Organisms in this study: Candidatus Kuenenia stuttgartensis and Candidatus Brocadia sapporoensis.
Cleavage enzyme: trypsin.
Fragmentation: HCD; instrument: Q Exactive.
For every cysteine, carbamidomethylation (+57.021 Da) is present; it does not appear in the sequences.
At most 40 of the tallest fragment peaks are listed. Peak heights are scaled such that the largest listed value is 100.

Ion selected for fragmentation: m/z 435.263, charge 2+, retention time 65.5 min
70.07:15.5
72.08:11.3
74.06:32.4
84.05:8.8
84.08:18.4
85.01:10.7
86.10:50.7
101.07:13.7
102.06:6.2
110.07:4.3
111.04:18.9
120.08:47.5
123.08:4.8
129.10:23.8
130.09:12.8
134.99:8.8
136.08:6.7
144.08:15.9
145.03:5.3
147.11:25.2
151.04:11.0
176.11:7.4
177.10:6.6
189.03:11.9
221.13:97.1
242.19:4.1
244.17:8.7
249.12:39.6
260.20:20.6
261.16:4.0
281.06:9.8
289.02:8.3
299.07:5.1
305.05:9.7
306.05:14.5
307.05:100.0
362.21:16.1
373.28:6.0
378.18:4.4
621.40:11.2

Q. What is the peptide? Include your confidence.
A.
#1 TFTFIIK, 0.99

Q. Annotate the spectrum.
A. 74.06 -> a_1; 84.08 -> Imm-K-NH3; 86.10 -> Imm-L/I; 120.08 -> Imm-F; 129.10 -> y_1-H2O; 130.09 -> y_1-NH3; 147.11 -> y_1; 221.13 -> a_2; 242.19 -> y_2-H2O; 249.12 -> b_2; 260.20 -> y_2; 261.16 -> internal FI; 362.21 -> internal TFI; 373.28 -> y_3; 621.40 -> y_5

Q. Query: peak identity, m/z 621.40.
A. m/z 621.40 = y_5; the last 5 residues (TFIIK), charge 1+.